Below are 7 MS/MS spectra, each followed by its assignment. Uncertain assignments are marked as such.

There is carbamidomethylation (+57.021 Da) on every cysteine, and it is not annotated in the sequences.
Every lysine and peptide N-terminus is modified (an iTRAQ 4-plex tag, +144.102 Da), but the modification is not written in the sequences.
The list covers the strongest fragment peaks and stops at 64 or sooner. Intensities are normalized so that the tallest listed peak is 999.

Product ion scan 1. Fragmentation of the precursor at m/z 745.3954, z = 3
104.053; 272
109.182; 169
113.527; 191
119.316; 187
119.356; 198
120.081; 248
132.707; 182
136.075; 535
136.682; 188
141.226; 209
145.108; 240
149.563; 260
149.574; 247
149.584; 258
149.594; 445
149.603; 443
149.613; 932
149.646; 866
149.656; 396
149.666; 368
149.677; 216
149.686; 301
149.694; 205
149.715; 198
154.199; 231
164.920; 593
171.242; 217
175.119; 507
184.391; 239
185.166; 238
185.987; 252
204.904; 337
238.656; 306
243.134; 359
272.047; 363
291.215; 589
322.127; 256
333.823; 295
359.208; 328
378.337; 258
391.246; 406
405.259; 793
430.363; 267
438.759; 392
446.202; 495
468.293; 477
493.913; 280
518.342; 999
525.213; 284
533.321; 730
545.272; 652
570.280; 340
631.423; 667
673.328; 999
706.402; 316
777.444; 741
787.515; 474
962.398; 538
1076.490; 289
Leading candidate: GDEVQCEIEELGVIINK isolated at M+1
Probability: 99%
Interpreted peaks:
104.053; 272 ?
109.182; 169 ?
113.527; 191 ?
119.316; 187 ?
119.356; 198 ?
120.081; 248 ?
132.707; 182 ?
136.075; 535 ?
136.682; 188 ?
141.226; 209 ?
145.108; 240 tag ion
149.563; 260 ?
149.574; 247 ?
149.584; 258 ?
149.594; 445 ?
149.603; 443 ?
149.613; 932 ?
149.646; 866 ?
149.656; 396 ?
149.666; 368 ?
149.677; 216 ?
149.686; 301 ?
149.694; 205 ?
149.715; 198 ?
154.199; 231 ?
164.920; 593 ?
171.242; 217 ?
175.119; 507 ?
184.391; 239 ?
185.166; 238 ?
185.987; 252 ?
204.904; 337 ?
238.656; 306 ?
243.134; 359 ?
272.047; 363 ?
291.215; 589 y1
322.127; 256 ?
333.823; 295 ?
359.208; 328 ?
378.337; 258 ?
391.246; 406 ?
405.259; 793 y2
430.363; 267 ?
438.759; 392 ?
446.202; 495 b3
468.293; 477 ?
493.913; 280 ?
518.342; 999 y3
525.213; 284 ?
533.321; 730 ?
545.272; 652 b4
570.280; 340 ?
631.423; 667 y4
673.328; 999 b5
706.402; 316 ?
777.444; 741 ?
787.515; 474 y6
962.398; 538 b7
1076.490; 289 ?

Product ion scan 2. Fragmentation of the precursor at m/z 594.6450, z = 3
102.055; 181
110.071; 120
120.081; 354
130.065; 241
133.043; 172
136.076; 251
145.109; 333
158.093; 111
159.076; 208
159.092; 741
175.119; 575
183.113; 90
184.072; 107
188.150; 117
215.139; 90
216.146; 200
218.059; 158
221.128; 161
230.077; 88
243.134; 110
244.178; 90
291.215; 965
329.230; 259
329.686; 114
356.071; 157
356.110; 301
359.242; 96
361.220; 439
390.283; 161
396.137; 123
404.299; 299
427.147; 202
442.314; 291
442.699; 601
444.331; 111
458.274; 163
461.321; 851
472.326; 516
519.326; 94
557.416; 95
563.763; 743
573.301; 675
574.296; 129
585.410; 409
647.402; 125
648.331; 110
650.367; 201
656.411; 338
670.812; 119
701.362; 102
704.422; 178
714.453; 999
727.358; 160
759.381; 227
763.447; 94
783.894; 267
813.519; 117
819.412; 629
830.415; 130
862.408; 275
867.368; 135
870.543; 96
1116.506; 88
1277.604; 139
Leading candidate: AILVDLEPGTMDSVR with a sodium ion in place of a proton (+21.982 Da); the site is not settled
Probability: 90%
Interpreted peaks:
102.055; 181 ?
110.071; 120 ?
120.081; 354 ?
130.065; 241 ?
133.043; 172 ?
136.076; 251 ?
145.109; 333 tag ion
158.093; 111 y1-17
159.076; 208 ?
159.092; 741 ?
175.119; 575 y1
183.113; 90 ?
184.072; 107 ?
188.150; 117 a1
215.139; 90 ?
216.146; 200 b1
218.059; 158 ?
221.128; 161 ?
230.077; 88 ?
243.134; 110 ?
244.178; 90 ?
291.215; 965 ?
329.230; 259 b2
329.686; 114 ?
356.071; 157 ?
356.110; 301 ?
359.242; 96 ?
361.220; 439 y3
390.283; 161 ?
396.137; 123 ?
404.299; 299 ?
427.147; 202 ?
442.314; 291 b3
442.699; 601 ?
444.331; 111 ?
458.274; 163 ?
461.321; 851 ?
472.326; 516 ?
519.326; 94 ?
557.416; 95 ?
563.763; 743 y10^2
573.301; 675 ?
574.296; 129 ?
585.410; 409 ?
647.402; 125 ?
648.331; 110 ?
650.367; 201 ?
656.411; 338 b5
670.812; 119 y12^2
701.362; 102 ?
704.422; 178 ?
714.453; 999 ?
727.358; 160 y13^2
759.381; 227 ?
763.447; 94 ?
783.894; 267 y14^2
813.519; 117 ?
819.412; 629 ?
830.415; 130 ?
862.408; 275 y8
867.368; 135 ?
870.543; 96 ?
1116.506; 88 ?
1277.604; 139 ?

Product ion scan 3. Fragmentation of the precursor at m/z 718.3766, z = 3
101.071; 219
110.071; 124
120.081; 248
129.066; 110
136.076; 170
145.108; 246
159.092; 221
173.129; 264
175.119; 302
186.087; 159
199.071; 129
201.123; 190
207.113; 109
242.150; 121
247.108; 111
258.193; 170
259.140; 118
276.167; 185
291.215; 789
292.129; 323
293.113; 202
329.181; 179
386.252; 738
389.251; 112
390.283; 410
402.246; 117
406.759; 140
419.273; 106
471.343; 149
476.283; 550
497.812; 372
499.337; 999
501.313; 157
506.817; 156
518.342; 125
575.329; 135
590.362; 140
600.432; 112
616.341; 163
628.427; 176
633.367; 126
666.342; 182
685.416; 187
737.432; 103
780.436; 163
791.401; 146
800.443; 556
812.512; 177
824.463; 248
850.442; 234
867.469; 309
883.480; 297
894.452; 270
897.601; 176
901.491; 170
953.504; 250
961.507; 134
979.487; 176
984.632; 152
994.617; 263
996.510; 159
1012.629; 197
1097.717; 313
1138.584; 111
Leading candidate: LQIWDTAGQESFR[+0.9840]SITR
Probability: 90%
Interpreted peaks:
101.071; 219 Q immonium
110.071; 124 ?
120.081; 248 F immonium
129.066; 110 internal AG
136.076; 170 ?
145.108; 246 tag ion
159.092; 221 W immonium
173.129; 264 internal SI-28
175.119; 302 y1
186.087; 159 internal GQ
199.071; 129 ?
201.123; 190 internal SI
207.113; 109 ?
242.150; 121 internal QI
247.108; 111 ?
258.193; 170 b1
259.140; 118 y2-17
276.167; 185 y2
291.215; 789 ?
292.129; 323 ?
293.113; 202 ?
329.181; 179 ?
386.252; 738 b2
389.251; 112 y3
390.283; 410 ?
402.246; 117 ?
406.759; 140 ?
419.273; 106 ?
471.343; 149 a3
476.283; 550 y4
497.812; 372 ?
499.337; 999 b3
501.313; 157 ?
506.817; 156 ?
518.342; 125 ?
575.329; 135 ?
590.362; 140 ?
600.432; 112 ?
616.341; 163 y5-17
628.427; 176 ?
633.367; 126 y5
666.342; 182 ?
685.416; 187 b4
737.432; 103 ?
780.436; 163 y6
791.401; 146 ?
800.443; 556 b5
812.512; 177 ?
824.463; 248 ?
850.442; 234 y7-17
867.469; 309 y7
883.480; 297 b6-18
894.452; 270 ?
897.601; 176 ?
901.491; 170 b6
953.504; 250 ?
961.507; 134 ?
979.487; 176 y8-17
984.632; 152 ?
994.617; 263 ?
996.510; 159 y8
1012.629; 197 ?
1097.717; 313 ?
1138.584; 111 ?

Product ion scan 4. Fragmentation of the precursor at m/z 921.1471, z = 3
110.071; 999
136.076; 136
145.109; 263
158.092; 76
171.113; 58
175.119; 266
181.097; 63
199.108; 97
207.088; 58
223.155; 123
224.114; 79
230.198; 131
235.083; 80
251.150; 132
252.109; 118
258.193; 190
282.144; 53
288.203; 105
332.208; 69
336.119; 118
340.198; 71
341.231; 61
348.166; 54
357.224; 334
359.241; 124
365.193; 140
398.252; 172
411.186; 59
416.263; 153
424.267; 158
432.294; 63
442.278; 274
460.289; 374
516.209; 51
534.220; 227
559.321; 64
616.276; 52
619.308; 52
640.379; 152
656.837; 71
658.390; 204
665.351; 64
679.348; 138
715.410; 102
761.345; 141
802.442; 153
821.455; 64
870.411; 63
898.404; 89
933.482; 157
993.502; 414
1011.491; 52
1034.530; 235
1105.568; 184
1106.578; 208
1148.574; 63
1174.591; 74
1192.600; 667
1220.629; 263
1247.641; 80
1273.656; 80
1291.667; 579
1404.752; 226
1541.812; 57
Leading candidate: LTTPTYGDLNHLVSATMSGVTTS[-18.0106]LR
Probability: 80%
Interpreted peaks:
110.071; 999 H immonium
136.076; 136 Y immonium
145.109; 263 tag ion
158.092; 76 y1-17
171.113; 58 internal TP-28
175.119; 266 y1
181.097; 63 internal TP-18
199.108; 97 internal TP
207.088; 58 ?
223.155; 123 internal HL-28
224.114; 79 internal NH-28
230.198; 131 a1
235.083; 80 ?
251.150; 132 internal HL
252.109; 118 internal NH
258.193; 190 b1
282.144; 53 ?
288.203; 105 y2
332.208; 69 ?
336.119; 118 internal YGD
340.198; 71 y3-17
341.231; 61 b2-18
348.166; 54 ?
357.224; 334 y3
359.241; 124 b2
365.193; 140 internal LNH
398.252; 172 ?
411.186; 59 ?
416.263; 153 ?
424.267; 158 ?
432.294; 63 a3
442.278; 274 b3-18
460.289; 374 b3
516.209; 51 ?
534.220; 227 internal PTYGD
559.321; 64 y5
616.276; 52 ?
619.308; 52 ?
640.379; 152 b5-18
656.837; 71 ?
658.390; 204 b5
665.351; 64 ?
679.348; 138 b11^2
715.410; 102 y7
761.345; 141 ?
802.442; 153 y8
821.455; 64 b6
870.411; 63 ?
898.404; 89 ?
933.482; 157 y9
993.502; 414 b8
1011.491; 52 ?
1034.530; 235 y10
1105.568; 184 y11
1106.578; 208 b9
1148.574; 63 ?
1174.591; 74 y12-18
1192.600; 667 y12
1220.629; 263 b10
1247.641; 80 ?
1273.656; 80 y13-18
1291.667; 579 y13
1404.752; 226 y14
1541.812; 57 y15

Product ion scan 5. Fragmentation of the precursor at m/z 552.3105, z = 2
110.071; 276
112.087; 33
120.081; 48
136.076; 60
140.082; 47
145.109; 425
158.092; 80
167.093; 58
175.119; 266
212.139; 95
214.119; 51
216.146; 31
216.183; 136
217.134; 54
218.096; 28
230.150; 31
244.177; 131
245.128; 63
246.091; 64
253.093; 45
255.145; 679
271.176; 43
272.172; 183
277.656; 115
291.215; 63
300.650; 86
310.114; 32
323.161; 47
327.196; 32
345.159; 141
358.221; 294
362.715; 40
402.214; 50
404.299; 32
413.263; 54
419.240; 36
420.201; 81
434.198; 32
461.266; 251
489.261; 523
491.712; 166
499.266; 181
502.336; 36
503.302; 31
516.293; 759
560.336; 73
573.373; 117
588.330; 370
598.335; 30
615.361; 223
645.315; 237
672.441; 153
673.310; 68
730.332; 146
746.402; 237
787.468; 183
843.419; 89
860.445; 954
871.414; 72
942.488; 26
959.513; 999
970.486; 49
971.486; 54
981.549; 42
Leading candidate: VNMVPFPR
Probability: 99%
Interpreted peaks:
110.071; 276 ?
112.087; 33 R-17 immonium
120.081; 48 F immonium
136.076; 60 ?
140.082; 47 ?
145.109; 425 tag ion
158.092; 80 y1-17
167.093; 58 ?
175.119; 266 y1
212.139; 95 ?
214.119; 51 ?
216.146; 31 ?
216.183; 136 a1
217.134; 54 internal PF-28
218.096; 28 internal NM-28
230.150; 31 ?
244.177; 131 b1
245.128; 63 internal PF
246.091; 64 internal NM
253.093; 45 ?
255.145; 679 y2-17
271.176; 43 ?
272.172; 183 y2
277.656; 115 ?
291.215; 63 ?
300.650; 86 ?
310.114; 32 ?
323.161; 47 ?
327.196; 32 ?
345.159; 141 internal NMV
358.221; 294 b2
362.715; 40 ?
402.214; 50 y3-17
404.299; 32 ?
413.263; 54 ?
419.240; 36 y3
420.201; 81 ?
434.198; 32 ?
461.266; 251 a3
489.261; 523 b3
491.712; 166 ?
499.266; 181 y4-17
502.336; 36 ?
503.302; 31 ?
516.293; 759 y4
560.336; 73 a4
573.373; 117 ?
588.330; 370 b4
598.335; 30 y5-17
615.361; 223 y5
645.315; 237 ?
672.441; 153 ?
673.310; 68 ?
730.332; 146 ?
746.402; 237 y6
787.468; 183 ?
843.419; 89 y7-17
860.445; 954 y7
871.414; 72 ?
942.488; 26 ?
959.513; 999 ?
970.486; 49 ?
971.486; 54 ?
981.549; 42 ?

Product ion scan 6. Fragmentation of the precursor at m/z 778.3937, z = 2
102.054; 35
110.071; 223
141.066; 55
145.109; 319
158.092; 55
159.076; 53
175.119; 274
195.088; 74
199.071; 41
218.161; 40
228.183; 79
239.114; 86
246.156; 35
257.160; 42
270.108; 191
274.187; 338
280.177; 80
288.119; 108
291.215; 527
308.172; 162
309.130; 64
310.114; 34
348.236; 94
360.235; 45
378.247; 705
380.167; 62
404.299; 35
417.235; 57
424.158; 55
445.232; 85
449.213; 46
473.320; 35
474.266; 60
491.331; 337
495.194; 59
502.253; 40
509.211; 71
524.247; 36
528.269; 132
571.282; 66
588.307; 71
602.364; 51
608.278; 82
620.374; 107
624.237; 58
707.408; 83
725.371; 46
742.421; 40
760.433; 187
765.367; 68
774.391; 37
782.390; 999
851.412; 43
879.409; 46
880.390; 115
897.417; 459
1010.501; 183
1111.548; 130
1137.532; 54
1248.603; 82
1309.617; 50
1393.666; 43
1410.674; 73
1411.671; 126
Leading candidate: YHTIN[+0.9840]GHNAEVR
Probability: 99%
Interpreted peaks:
102.054; 35 E immonium
110.071; 223 H immonium
141.066; 55 ?
145.109; 319 tag ion
158.092; 55 y1-17
159.076; 53 ?
175.119; 274 y1
195.088; 74 internal GH
199.071; 41 ?
218.161; 40 ?
228.183; 79 ?
239.114; 86 internal HT
246.156; 35 ?
257.160; 42 y2-17
270.108; 191 ?
274.187; 338 y2
280.177; 80 a1
288.119; 108 ?
291.215; 527 ?
308.172; 162 b1
309.130; 64 internal GHN
310.114; 34 internal N[+0.9840]GH
348.236; 94 ?
360.235; 45 ?
378.247; 705 ?
380.167; 62 internal GHNA
404.299; 35 ?
417.235; 57 a2
424.158; 55 internal N[+0.9840]GHN
445.232; 85 b2
449.213; 46 y8^2
473.320; 35 ?
474.266; 60 y4
491.331; 337 ?
495.194; 59 ?
502.253; 40 ?
509.211; 71 ?
524.247; 36 ?
528.269; 132 b3-18
571.282; 66 y5-17
588.307; 71 y5
602.364; 51 ?
608.278; 82 ?
620.374; 107 ?
624.237; 58 ?
707.408; 83 ?
725.371; 46 y6
742.421; 40 ?
760.433; 187 ?
765.367; 68 y7-17
774.391; 37 b5
782.390; 999 y7
851.412; 43 ?
879.409; 46 y8-18
880.390; 115 y8-17
897.417; 459 y8
1010.501; 183 y9
1111.548; 130 y10
1137.532; 54 ?
1248.603; 82 y11
1309.617; 50 ?
1393.666; 43 ?
1410.674; 73 ?
1411.671; 126 ?

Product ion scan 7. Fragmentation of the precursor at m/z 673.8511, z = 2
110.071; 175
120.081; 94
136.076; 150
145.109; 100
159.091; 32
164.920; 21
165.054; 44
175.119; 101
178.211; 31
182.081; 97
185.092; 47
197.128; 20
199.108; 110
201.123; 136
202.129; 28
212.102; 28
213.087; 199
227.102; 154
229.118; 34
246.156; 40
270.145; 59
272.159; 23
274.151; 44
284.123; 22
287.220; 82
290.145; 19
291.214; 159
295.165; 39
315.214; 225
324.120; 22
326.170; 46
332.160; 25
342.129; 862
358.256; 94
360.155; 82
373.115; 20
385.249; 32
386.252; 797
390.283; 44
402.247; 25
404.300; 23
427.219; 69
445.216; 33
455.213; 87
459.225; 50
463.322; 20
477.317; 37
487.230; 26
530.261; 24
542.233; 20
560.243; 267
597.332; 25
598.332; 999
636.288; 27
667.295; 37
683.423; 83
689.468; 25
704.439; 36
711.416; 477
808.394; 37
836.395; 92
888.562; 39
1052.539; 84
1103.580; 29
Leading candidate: GLAPDLPEDLY
Probability: 99%
Interpreted peaks:
110.071; 175 ?
120.081; 94 ?
136.076; 150 Y immonium
145.109; 100 tag ion
159.091; 32 ?
164.920; 21 ?
165.054; 44 ?
175.119; 101 ?
178.211; 31 ?
182.081; 97 y1
185.092; 47 internal PD-28
197.128; 20 ?
199.108; 110 internal PE-28
201.123; 136 internal DL-28
202.129; 28 b1
212.102; 28 ?
213.087; 199 internal PD
227.102; 154 internal PE
229.118; 34 internal DL
246.156; 40 ?
270.145; 59 ?
272.159; 23 ?
274.151; 44 ?
284.123; 22 internal APD
287.220; 82 a2
290.145; 19 ?
291.214; 159 ?
295.165; 39 y2
315.214; 225 b2
324.120; 22 internal PED-18
326.170; 46 internal PDL
332.160; 25 ?
342.129; 862 internal PED
358.256; 94 a3
360.155; 82 ?
373.115; 20 ?
385.249; 32 ?
386.252; 797 b3
390.283; 44 ?
402.247; 25 ?
404.300; 23 ?
427.219; 69 ?
445.216; 33 ?
455.213; 87 internal DLPE
459.225; 50 ?
463.322; 20 ?
477.317; 37 ?
487.230; 26 ?
530.261; 24 ?
542.233; 20 ?
560.243; 267 ?
597.332; 25 ?
598.332; 999 b5
636.288; 27 y5
667.295; 37 internal PDLPED
683.423; 83 a6
689.468; 25 ?
704.439; 36 ?
711.416; 477 b6
808.394; 37 ?
836.395; 92 ?
888.562; 39 ?
1052.539; 84 b9
1103.580; 29 ?

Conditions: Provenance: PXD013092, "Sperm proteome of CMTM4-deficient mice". The biological material was derived from Mus musculus. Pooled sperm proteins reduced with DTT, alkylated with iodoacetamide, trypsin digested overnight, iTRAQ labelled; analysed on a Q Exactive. Cleaved with trypsin. Run on Q Exactive.